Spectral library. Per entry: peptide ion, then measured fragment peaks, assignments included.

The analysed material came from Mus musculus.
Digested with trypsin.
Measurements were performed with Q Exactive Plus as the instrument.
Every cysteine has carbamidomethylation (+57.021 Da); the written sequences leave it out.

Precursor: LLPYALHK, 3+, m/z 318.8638
{66.406, 0.03};{70.066, 0.71} immonium P;{72.081, 0.04};{84.081, 0.15} immonium K-NH3;{86.097, 1.00} immonium L/I;{97.065, 0.08};{98.984, 0.02};{99.044, 0.03};{101.060, 0.04};{109.065, 0.03};
{110.071, 0.18} immonium H;{111.081, 0.03};{113.060, 0.04};{115.075, 0.08};{117.055, 0.03};{120.081, 0.15};{123.081, 0.04};{127.075, 0.03};{129.102, 0.10} y1-H2O;{130.086, 0.08} y1-NH3;
{136.076, 0.06} immonium Y;{139.075, 0.04};{141.091, 0.03};{147.112, 0.10} y1;{153.091, 0.03};{155.070, 0.05};{156.076, 0.05};{157.085, 0.03};{159.065, 0.11};{169.086, 0.08};
{179.106, 0.03};{183.101, 0.03};{185.164, 0.02};{199.180, 0.33} a2;{207.113, 0.06};{225.112, 0.10};{227.127, 0.02};{227.175, 0.05} b2;{233.128, 0.16} internal PY-CO;{237.112, 0.06};
{243.474, 0.03} y6^3;{247.133, 0.04};{251.150, 0.05} internal LH;{255.123, 0.07};{261.123, 0.05} internal PY;{265.107, 0.06};{265.143, 0.12};{266.162, 0.10} y2-H2O;{283.117, 0.10};{283.153, 0.09};
{284.173, 0.09} y2;{301.128, 0.06};{301.164, 0.02};{302.085, 0.02};{322.186, 0.06} internal ALH;{332.160, 0.07} internal PYA;{355.702, 0.03};{364.708, 0.10} y6^2;{397.255, 0.03} y3;{457.255, 0.04};
{468.292, 0.09} y4;{485.249, 0.04} internal YALH;{613.341, 0.03};{631.354, 0.11} y5
Confidence: 99%

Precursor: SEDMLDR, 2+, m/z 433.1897
{70.066, 0.11};{72.081, 0.27};{74.060, 0.11};{84.045, 0.08} immonium E-H2O;{84.081, 0.10};{86.097, 1.00} immonium L/I;{87.056, 0.02};{98.984, 0.17};{101.071, 0.04};{102.055, 0.05} immonium E;
{104.053, 0.02} immonium M;{110.071, 0.05};{116.071, 0.04};{120.081, 0.06};{126.055, 0.07};{129.102, 0.16};{130.086, 0.04};{131.081, 0.03};{136.076, 0.08};{143.081, 0.03};
{144.065, 0.02};{147.112, 0.11};{154.049, 0.10};{158.092, 0.03} y1-NH3;{159.076, 0.04};{161.092, 0.08};{171.076, 0.12};{173.128, 0.13};{175.119, 0.20} y1;{183.113, 0.02};
{185.165, 0.03};{189.086, 0.38} a2;{199.097, 0.02};{201.123, 0.09};{208.953, 0.03};{210.949, 0.05};{217.082, 0.14} b2;{219.080, 0.02} internal DM-CO;{240.637, 0.02};{247.074, 0.03} internal DM;
{248.160, 0.04};{258.145, 0.03};{260.197, 0.06};{272.160, 0.06};{273.121, 0.04} y2-NH3;{290.144, 0.04} y2;{324.699, 0.05};{332.108, 0.05} b3;{335.191, 0.09};{386.203, 0.02} y3-NH3;
{403.229, 0.08} y3;{417.197, 0.02};{448.275, 0.15};{480.267, 0.12};{482.308, 0.03};{534.270, 0.15} y4;{535.308, 0.32};{545.294, 0.02};{546.303, 0.05};{627.357, 0.02};
{649.295, 0.26} y5;{653.324, 0.02};{655.354, 0.03};{676.387, 0.02}
Confidence: 99%